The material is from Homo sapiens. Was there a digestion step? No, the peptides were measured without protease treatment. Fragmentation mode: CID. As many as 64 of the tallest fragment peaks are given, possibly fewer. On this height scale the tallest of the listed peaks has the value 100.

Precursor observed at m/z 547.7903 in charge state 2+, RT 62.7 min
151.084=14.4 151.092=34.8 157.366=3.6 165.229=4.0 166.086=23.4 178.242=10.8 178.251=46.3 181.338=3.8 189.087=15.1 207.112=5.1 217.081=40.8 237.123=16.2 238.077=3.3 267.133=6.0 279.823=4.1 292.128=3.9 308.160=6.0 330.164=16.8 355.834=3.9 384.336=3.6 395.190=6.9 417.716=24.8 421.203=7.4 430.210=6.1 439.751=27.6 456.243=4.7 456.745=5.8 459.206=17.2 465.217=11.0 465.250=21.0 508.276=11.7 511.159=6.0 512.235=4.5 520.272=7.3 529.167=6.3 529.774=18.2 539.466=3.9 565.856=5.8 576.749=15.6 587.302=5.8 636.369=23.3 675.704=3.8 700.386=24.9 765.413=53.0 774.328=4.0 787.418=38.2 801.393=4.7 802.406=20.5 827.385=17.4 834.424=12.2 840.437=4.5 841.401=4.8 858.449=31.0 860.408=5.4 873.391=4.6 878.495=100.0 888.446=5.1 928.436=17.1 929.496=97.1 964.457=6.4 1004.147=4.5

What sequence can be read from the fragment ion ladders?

Precursor m/z = 547.7903, charge = 2+, neutral mass = 1093.566 Da.

y series | from C-terminus | start H2O + H+ (19.018):
y1 166.086: +147.068 = F
y2 237.123: +71.037 = A
y3 308.160: +71.037 = A
y4 395.190: +87.030 = S
y5 508.276: +113.086 = L/I
y6 636.369: +128.093 = K
y7 765.413: +129.044 = E
y8 878.495: +113.082 = L/I
From the final y ion to the whole peptide (MH+): 216.08 = a mass that would fit C + L/I, or D + T, or E + S

Reading from the N-terminal end, the b series starts at a proton (1.007):
b2 217.081: +216.074 = a mass that would fit C + L/I, or D + T, or E + S
b3 330.164: +113.083 = L/I
b4 459.206: +129.042 = E
b5 587.302: +128.096 = K
b6 700.386: +113.084 = L/I
b7 787.418: +87.032 = S
b8 858.449: +71.031 = A
b9 929.496: +71.047 = A
From the last b ion to the whole peptide (MH+, less water): 147.07 = F

These steps get as far as <216.074>LEKLSAAF, leaving the gaps open. L stands for leucine or isoleucine, which have the same mass.

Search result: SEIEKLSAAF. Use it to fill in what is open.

The gap of 216.074 is SE, calculated 216.075.
Total: 1093.566 Da calculated, 1093.566 Da from the precursor.

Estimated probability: 0.99
Peaks accounted for: 166.086 y1; 189.087 a2; 217.081 b2; 237.123 y2; 308.160 y3; 330.164 b3; 395.190 y4; 439.751 y8^2; 456.243 b9-H2O^2; 459.206 b4; 465.250 b9^2; 508.276 y5; 587.302 b5; 636.369 y6; 700.386 b6; 765.413 y7; 787.418 b7; 840.437 b8-H2O; 858.449 b8; 878.495 y8; 929.496 b9